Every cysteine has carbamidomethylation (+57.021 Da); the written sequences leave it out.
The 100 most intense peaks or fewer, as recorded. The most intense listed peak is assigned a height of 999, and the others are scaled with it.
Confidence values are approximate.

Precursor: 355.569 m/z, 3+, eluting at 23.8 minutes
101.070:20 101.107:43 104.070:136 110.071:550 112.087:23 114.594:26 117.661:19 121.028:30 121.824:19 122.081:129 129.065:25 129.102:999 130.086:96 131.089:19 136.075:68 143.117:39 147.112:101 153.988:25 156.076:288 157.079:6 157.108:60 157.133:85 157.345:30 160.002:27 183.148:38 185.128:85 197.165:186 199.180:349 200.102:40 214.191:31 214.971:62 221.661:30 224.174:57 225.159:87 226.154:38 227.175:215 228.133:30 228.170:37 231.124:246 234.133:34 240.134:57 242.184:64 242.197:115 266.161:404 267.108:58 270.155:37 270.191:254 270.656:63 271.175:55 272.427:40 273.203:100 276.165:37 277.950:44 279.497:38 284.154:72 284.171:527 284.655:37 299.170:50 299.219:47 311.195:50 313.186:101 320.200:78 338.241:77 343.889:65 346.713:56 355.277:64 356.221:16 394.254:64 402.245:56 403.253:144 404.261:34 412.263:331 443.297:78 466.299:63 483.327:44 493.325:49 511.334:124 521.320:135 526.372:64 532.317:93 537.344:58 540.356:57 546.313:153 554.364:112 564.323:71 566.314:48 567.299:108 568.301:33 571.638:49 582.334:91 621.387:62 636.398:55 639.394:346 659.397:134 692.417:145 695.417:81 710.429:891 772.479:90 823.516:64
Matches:
  KLLAGAVKHK 99%
Modifications: none
Theoretical neutral mass: 1063.6866 Da
Explained intensity: 50%
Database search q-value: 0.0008
From protein: PSME3-interacting protein (PSME3IP1, Q9GZU8)
Residues: 151-160
Protein's organism: Homo sapiens
Measured neutral mass: 1063.685 Da
Stretches of unproven order: K1-L2
Assigned peaks: 101.107 (a1), 110.071 (imm H), 129.102 (y1-H2O), 130.086 (y1-NH3), 131.089 (y1-NH3 13C), 147.112 (y1), 200.102 (internal AGA), 214.191 (a2), 224.174 (b2-H2O), 225.159 (b2-NH3), 228.133 (internal GAV), 242.184 (b2), 266.161 (y2-H2O), 284.171 (y2), 299.170 (internal AGAV), 313.186 (internal LAGA), 320.200 (y6++), 338.241 (b3-NH3), 394.254 (y3-H2O), 412.263 (y3), 466.299 (b5-NH3), 483.327 (b5), 493.325 (y4-H2O), 511.334 (y4), 526.372 (a6), 554.364 (b6), 639.394 (y6), 710.429 (y7), 823.516 (y8)

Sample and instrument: Organism of origin: Homo sapiens. Immunopeptidomics of the Jurkat T-cell leukemia line, in which HLA class I peptides were isolated after cell lysis with different detergents at concentrations above or below their critical micelle concentration. The data serve to test a computational pipeline that refines peptide-spectrum assignment using the HLA allele binding specificities of the cell line. The sample: strain: Jurkat; material: cells; health: T-cell acute lymphoblastic leukemia; treatment: lysis with sodium deoxycholate; dose: 0.25% (w/v); extract: HLA class I immunoprecipitation (W6/32); fraction: pooled odd fractions. Peptides analyzed as is, no protease digest. The instrument was Orbitrap Fusion Lumos.